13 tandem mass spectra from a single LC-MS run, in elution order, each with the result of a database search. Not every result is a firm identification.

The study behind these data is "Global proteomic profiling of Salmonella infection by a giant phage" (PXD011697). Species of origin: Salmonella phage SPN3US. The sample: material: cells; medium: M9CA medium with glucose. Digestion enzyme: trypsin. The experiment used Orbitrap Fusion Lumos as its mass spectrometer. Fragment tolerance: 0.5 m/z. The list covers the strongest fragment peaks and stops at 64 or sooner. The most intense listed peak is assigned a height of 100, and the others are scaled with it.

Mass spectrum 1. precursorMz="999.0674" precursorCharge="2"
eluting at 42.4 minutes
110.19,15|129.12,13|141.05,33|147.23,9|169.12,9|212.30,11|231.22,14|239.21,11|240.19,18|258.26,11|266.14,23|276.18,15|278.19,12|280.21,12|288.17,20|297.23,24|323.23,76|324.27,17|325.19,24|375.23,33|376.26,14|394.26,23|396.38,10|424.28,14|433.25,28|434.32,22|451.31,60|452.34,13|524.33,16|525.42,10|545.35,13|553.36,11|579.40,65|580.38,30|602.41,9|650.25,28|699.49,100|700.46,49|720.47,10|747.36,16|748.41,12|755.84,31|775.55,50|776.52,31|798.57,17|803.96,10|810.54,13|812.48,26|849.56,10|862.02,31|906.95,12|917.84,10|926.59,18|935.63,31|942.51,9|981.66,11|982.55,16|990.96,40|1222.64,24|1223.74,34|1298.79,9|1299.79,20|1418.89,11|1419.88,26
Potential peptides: {"K(cam)HQKPVPALNQPGGIVEK": "35%", "KHQK(cam)PVPALNQPGGIVEK": "25%", "KH(cam)QKPVPALNQPGGIVEK": "20%"}
Annotated peaks, assuming the first: 147.23 (y(1)), 276.18 (y(2)), 375.23 (y(3)), 545.35 (y(5)), 602.41 (y(6)), 699.49 (y(7)), 1222.64 (y(12)), 1418.89 (y(14)), 323.23 (b(2)), 451.31 (b(3)), 579.40 (b(4)), 775.55 (b(6)), 1298.79 (b(11)), 129.12 (y(1)-H2O), 258.26 (y(2)-H2O), 810.54 (y(8)-NH3), 433.25 (b(3)-H2O), 926.59 (b(8)-NH3), 990.96 (parent-NH3++), 110.19 (H immonium), 452.34 (b(3) isotope), 580.38 (b(4) isotope), 700.46 (y(7) isotope), 776.52 (b(6) isotope)

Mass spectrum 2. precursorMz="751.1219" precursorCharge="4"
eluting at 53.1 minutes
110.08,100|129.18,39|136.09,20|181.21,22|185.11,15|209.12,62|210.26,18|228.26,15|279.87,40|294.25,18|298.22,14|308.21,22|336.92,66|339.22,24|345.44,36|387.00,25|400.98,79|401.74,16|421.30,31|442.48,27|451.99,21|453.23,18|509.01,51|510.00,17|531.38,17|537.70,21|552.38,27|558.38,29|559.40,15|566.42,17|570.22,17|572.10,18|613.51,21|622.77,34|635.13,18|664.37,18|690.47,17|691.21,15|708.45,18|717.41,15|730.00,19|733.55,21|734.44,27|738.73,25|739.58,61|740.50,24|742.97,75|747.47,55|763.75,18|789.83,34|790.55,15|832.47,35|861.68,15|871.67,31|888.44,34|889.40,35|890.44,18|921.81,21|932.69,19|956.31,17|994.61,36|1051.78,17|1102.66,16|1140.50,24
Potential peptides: {"HAVIHNQTN(deam)GSTYTPLQHIHSGQGQFK": "50%", "HAVIHNQTNGSTYTPLQ(deam)HIHSGQGQFK": "15%", "HAVIHN(deam)QTNGSTYTPLQHIHSGQGQFK": "10%", "HAVIHNQ(deam)TNGSTYTPLQHIHSGQGQFK": "10%"}
Annotated peaks, assuming the first: 294.25 (y(2)), 664.37 (y(6)), 888.44 (y(8)), 690.47 (y(12)++), 789.83 (y(14)++), 921.81 (y(16)++), 209.12 (b(2)), 308.21 (b(3)), 421.30 (b(4)), 558.38 (b(5)), 279.87 (b(5)++), 336.92 (b(6)++), 400.98 (b(7)++), 509.01 (b(9)++), 763.75 (b(14)++), 932.69 (b(17)++), 129.18 (y(1)-H2O), 734.44 (y(7)-NH3), 181.21 (a(2)), 110.08 (H immonium), 136.09 (Y immonium)

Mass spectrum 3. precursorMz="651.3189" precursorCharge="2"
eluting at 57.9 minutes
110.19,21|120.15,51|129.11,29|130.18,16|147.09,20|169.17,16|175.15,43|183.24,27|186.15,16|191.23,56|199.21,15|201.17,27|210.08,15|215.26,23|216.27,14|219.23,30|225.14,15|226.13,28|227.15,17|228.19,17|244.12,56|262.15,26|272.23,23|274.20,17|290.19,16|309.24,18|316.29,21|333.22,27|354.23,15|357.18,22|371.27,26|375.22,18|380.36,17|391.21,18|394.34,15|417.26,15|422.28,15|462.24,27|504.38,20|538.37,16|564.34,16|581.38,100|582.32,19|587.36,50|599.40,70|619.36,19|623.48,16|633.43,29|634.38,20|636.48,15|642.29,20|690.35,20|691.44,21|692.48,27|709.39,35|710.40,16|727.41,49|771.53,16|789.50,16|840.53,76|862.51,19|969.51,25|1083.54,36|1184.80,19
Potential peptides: no reliable match

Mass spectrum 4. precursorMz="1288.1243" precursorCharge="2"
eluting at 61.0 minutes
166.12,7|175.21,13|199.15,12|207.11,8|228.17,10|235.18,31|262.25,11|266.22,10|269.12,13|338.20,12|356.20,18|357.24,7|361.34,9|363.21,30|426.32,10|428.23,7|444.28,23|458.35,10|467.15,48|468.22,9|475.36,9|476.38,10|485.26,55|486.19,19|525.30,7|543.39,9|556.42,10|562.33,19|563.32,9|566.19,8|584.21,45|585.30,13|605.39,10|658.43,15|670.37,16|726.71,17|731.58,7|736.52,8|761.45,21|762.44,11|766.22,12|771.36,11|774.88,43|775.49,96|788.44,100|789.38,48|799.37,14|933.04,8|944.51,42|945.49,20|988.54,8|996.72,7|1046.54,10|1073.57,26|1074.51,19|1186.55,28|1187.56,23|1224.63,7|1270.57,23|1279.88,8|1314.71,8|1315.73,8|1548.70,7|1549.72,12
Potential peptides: {"N(-nh3)NGSEVQSLDPHKIEGVPESNVSR": "35%", "NN(-nh3)GSEVQSLDPHKIEGVPESNVSR": "35%"}
Annotated peaks, assuming the first: 175.21 (y(1)), 262.25 (y(2)), 361.34 (y(3)), 475.36 (y(4)), 562.33 (y(5)), 788.44 (y(7)), 944.51 (y(9)), 1073.57 (y(10)), 1186.55 (y(11)), 1314.71 (y(12)), 726.71 (y(13)++), 774.88 (y(14)++), 996.72 (y(18)++), 1046.54 (y(19)++), 269.12 (b(3)), 356.20 (b(4)), 485.26 (b(5)), 584.21 (b(6)), 799.37 (b(8)), 458.35 (y(4)-NH3), 338.20 (b(4)-H2O), 467.15 (b(5)-H2O), 566.19 (b(6)-H2O), 771.36 (a(8) or y(7)-NH3), 486.19 (b(5) isotope), 563.32 (y(5) isotope), 585.30 (b(6) isotope), 789.38 (y(7) isotope), 945.49 (y(9) isotope), 1074.51 (y(10) isotope), 1187.56 (y(11) isotope), 1315.73 (y(12) isotope)

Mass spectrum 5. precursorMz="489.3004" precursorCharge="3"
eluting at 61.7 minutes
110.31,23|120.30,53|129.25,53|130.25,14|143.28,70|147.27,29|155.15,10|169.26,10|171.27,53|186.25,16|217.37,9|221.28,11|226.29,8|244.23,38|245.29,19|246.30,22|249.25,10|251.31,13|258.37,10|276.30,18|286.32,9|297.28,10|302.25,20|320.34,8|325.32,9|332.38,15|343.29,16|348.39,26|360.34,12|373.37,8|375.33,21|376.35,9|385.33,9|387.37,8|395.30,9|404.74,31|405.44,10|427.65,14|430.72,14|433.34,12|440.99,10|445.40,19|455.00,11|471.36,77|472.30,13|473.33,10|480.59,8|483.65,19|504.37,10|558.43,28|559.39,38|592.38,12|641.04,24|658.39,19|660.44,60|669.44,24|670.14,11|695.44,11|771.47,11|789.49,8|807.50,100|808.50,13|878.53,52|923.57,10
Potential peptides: {"KGPFIDLHLLK(cam)K": "90%"}
Precursor error: -1.6 ppm
Annotated peaks: 147.27 (y(1)), 332.38 (y(2)), 445.40 (y(3)), 558.43 (y(4)), 695.44 (y(5)), 348.39 (y(5)++), 404.74 (y(6)++), 923.57 (y(7)), 592.38 (y(9)++), 641.04 (y(10)++), 669.44 (y(11)++), 186.25 (b(2)), 658.39 (b(6)), 771.47 (b(7)), 455.00 (b(8)++), 660.44 (b(11)++), 129.25 (y(1)-H2O), 483.65 (parent-H2O+++), 110.31 (H immonium), 120.30 (F immonium)

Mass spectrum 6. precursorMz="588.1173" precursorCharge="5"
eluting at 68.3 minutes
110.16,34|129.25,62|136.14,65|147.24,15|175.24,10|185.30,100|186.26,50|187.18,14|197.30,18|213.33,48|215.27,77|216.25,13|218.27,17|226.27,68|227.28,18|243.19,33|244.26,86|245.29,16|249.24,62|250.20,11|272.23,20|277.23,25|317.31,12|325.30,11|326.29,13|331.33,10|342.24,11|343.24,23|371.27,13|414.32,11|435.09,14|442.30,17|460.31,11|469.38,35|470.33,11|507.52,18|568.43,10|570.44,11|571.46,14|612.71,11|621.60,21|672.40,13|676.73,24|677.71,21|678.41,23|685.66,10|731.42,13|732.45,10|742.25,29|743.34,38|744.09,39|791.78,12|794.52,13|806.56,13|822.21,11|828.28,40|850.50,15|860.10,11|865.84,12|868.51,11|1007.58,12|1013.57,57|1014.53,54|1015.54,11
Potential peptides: {"VLEITGPHSYEQVLEHVHHYVPKPK": "50%", "VLEITGPHSYEQVLQHVHHYVPKPK picked at isotope +1": "40%"}
Annotated peaks, assuming the first: 147.24 (y(1)), 244.26 (y(2)), 469.38 (y(4)), 568.43 (y(5)), 731.42 (y(6)), 868.51 (y(7)), 435.09 (y(7)++), 621.60 (y(10)++), 743.34 (y(18)+++), 828.28 (y(21)+++), 213.33 (b(2)), 342.24 (b(3)), 129.25 (y(1)-H2O), 226.27 (y(2)-H2O), 185.30 (a(2)), 110.16 (H immonium), 136.14 (Y immonium), 470.33 (y(4) isotope)

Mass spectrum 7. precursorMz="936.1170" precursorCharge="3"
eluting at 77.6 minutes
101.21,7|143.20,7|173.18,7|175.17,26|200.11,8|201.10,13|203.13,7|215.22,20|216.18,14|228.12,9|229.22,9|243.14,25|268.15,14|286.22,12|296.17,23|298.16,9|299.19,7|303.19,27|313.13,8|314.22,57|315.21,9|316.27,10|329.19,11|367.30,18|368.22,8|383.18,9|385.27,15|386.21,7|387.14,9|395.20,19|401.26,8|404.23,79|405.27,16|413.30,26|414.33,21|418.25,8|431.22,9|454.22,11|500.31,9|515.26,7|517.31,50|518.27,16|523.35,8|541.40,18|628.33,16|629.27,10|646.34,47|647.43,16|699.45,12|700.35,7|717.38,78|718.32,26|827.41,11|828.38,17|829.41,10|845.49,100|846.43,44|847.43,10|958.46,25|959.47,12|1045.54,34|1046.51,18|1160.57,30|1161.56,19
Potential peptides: {"ELAVQSANSTNSQ(deam)SDLDSIQAEITQR": "35%", "ELAVQSANSTN(deam)SQSDLDSIQAEITQR": "25%", "ELAVQSAN(deam)STNSQSDLDSIQAEITQR": "20%"}
Annotated peaks, assuming the first: 175.17 (y(1)), 303.19 (y(2)), 404.23 (y(3)), 517.31 (y(4)), 646.34 (y(5)), 717.38 (y(6)), 845.49 (y(7)), 958.46 (y(8)), 1045.54 (y(9)), 1160.57 (y(10)), 243.14 (b(2)), 314.22 (b(3)), 413.30 (b(4)), 541.40 (b(5)), 628.33 (b(6)), 699.45 (b(7)), 500.31 (y(4)-NH3), 827.41 (y(7)-H2O), 828.38 (y(7)-NH3), 296.17 (b(3)-H2O), 395.20 (b(4)-H2O), 215.22 (a(2)), 286.22 (a(3)), 385.27 (a(4)), 523.35 (y(9)++ or b(5)-H2O), 405.27 (y(3) isotope), 518.27 (y(4) isotope), 647.43 (y(5) isotope), 718.32 (y(6) isotope), 829.41 (y(7)-NH3 isotope), 959.47 (y(8) isotope), 1046.51 (y(9) isotope), 1161.56 (y(10) isotope)

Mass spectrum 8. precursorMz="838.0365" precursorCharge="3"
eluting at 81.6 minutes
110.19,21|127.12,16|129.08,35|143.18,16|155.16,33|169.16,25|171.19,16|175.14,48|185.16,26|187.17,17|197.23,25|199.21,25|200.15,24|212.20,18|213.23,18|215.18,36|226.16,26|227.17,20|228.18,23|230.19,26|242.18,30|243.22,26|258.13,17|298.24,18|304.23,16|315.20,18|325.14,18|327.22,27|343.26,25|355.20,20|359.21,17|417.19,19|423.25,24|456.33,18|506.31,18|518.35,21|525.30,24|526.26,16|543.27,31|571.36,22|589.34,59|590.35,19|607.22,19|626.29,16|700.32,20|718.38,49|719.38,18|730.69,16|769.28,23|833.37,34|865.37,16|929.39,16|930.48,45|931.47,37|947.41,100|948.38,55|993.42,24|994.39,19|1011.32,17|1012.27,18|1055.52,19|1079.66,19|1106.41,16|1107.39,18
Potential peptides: {"ELAGW(diox)M(ox)C(cam)DVLDNINDEATIER": "80%"}
Annotated peaks: 175.14 (y(1)), 304.23 (y(2)), 518.35 (y(4)), 589.34 (y(5)), 718.38 (y(6)), 833.37 (y(7)), 947.41 (y(8)), 1011.32 (b(8)), 571.36 (y(5)-H2O), 993.42 (b(8)-H2O), 215.18 (a(2)), 417.19 (y(3) or y(7)++), 590.35 (y(5) isotope), 719.38 (y(6) isotope), 948.38 (y(8) isotope), 994.39 (b(8)-H2O isotope)

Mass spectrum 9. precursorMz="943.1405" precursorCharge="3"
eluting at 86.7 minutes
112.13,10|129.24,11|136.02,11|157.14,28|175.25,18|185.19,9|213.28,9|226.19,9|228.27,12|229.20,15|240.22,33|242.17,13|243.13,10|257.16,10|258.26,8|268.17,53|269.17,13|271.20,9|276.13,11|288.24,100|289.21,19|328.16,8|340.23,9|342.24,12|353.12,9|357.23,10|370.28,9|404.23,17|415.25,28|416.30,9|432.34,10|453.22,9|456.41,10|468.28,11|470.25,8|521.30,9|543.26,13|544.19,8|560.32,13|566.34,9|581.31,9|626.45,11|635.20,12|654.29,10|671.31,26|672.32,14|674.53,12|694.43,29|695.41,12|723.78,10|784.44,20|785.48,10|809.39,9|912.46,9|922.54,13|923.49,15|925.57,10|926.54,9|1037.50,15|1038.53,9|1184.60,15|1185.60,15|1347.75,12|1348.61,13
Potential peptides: {"(+26)-LQM(ox)QQLQQNNIVYFDLDKYDIR": "90%"}
Precursor error: -0.5 ppm
Annotated peaks: 175.25 (y(1)), 288.24 (y(2)), 566.34 (y(4)), 694.43 (y(5)), 809.39 (y(6)), 922.54 (y(7)), 1037.50 (y(8)), 1184.60 (y(9)), 1347.75 (y(10)), 674.53 (y(10)++), 723.78 (y(11)++), 268.17 (b(2)), 415.25 (b(3)), 543.26 (b(4)), 671.31 (b(5)), 784.44 (b(6)), 912.46 (b(7)), 157.14 (y(1)-H2O), 271.20 (y(2)-NH3), 654.29 (b(5)-NH3), 112.13 (a(1)), 240.22 (a(2)), 136.02 (Y immonium), 416.30 (b(3) isotope), 672.32 (b(5) isotope), 695.41 (y(5) isotope), 785.48 (b(6) isotope), 1038.53 (y(8) isotope)

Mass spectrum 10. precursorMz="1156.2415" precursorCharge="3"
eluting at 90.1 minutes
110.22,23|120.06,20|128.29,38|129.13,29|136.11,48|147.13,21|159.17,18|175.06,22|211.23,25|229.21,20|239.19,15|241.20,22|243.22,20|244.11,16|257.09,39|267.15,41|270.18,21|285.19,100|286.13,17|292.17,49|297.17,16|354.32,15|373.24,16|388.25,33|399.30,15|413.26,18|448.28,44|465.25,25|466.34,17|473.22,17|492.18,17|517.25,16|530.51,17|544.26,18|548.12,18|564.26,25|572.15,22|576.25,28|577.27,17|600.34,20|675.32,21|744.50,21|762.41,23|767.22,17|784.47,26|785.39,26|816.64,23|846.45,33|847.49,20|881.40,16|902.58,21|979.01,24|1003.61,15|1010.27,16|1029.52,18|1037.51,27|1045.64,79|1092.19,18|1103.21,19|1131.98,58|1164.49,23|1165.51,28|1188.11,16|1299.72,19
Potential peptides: {"(carb)-LEYQWTNNIGDANTIGTRPDNGLLSVGVSYR": "35%"}
Annotated peaks: 175.06 (y(1)), 1164.49 (y(11)), 902.58 (y(17)++), 1010.27 (y(19)++), 1045.64 (y(20)++), 1103.21 (y(21)++), 1131.98 (y(22)++), 1188.11 (y(23)++), 564.26 (y(5)-NH3 or y(16)+++), 767.22 (y(7) or y(14)++), 136.11 (Y immonium), 159.17 (W immonium)

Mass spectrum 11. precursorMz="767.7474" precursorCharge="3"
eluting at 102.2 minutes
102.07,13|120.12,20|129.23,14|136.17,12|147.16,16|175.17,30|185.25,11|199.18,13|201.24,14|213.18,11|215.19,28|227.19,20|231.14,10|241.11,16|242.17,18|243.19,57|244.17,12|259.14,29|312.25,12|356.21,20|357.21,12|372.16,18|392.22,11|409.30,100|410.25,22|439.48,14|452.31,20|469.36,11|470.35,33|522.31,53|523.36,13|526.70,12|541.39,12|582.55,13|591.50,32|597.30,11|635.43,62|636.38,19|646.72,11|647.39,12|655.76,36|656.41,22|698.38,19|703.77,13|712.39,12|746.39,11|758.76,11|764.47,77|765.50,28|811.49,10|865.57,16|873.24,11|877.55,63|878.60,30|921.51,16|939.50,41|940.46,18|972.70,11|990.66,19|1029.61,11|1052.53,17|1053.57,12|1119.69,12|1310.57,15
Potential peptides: no confident match

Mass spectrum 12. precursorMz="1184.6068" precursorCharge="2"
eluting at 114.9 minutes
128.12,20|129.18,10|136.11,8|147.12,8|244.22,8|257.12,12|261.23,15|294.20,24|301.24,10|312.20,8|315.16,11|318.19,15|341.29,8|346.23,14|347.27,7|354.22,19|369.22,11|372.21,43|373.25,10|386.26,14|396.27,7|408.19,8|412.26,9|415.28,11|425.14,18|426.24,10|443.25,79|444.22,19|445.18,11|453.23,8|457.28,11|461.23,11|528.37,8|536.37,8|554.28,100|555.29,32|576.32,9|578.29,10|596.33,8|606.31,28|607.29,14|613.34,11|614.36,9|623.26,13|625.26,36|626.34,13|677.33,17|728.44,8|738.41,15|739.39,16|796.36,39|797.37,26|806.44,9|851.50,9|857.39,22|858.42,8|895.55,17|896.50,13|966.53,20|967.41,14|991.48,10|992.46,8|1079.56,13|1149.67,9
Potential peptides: {"(ac)-ITDAYAENADIANLLLAPYFK": "90%"}
Precursor error: -0.3 ppm
Annotated peaks: 147.12 (y(1)), 294.20 (y(2)), 457.28 (y(3)), 554.28 (y(4)), 625.26 (y(5)), 738.41 (y(6)), 851.50 (y(7)), 1149.67 (y(10)), 257.12 (b(2)), 372.21 (b(3)), 443.25 (b(4)), 606.31 (b(5)), 677.33 (b(6)), 806.44 (b(7)), 991.48 (b(9)), 536.37 (y(4)-H2O), 354.22 (b(3)-H2O), 425.14 (b(4)-H2O), 128.12 (a(1)), 415.28 (a(4)), 578.29 (a(5)), 136.11 (Y immonium), 373.25 (b(3) isotope), 444.22 (b(4) isotope), 555.29 (y(4) isotope), 626.34 (y(5) isotope)

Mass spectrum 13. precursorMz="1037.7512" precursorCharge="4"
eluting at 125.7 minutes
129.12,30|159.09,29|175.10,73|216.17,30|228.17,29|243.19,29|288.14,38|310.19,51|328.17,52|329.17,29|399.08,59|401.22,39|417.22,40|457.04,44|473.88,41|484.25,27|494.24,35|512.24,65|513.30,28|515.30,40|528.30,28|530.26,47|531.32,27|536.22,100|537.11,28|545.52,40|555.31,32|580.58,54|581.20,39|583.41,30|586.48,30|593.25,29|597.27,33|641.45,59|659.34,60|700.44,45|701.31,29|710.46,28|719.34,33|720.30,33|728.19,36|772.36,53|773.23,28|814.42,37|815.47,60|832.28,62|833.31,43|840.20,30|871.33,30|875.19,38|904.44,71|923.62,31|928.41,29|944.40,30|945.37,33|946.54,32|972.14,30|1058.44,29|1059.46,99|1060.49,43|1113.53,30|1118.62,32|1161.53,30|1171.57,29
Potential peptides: {"NEQM(ox)AELLSGALAPETLAESFIAVC(cam)GEQLDEN(deam)GQNLIR": "50%", "N(deam)EQM(ox)AELLSGALAPETLAESFIAVC(cam)GEQLDENGQNLIR": "30%"}
Annotated peaks, assuming the first: 175.10 (y(1)), 288.14 (y(2)), 401.22 (y(3)), 515.30 (y(4)), 700.44 (y(6)), 815.47 (y(7)), 944.40 (y(8)), 1059.46 (y(9)), 530.26 (y(9)++), 719.34 (b(6)), 832.28 (b(7)), 945.37 (b(8)), 216.17 (a(2)), 928.41 (b(8)-NH3 or b(18)++), 833.31 (b(7) isotope), 1060.49 (y(9) isotope)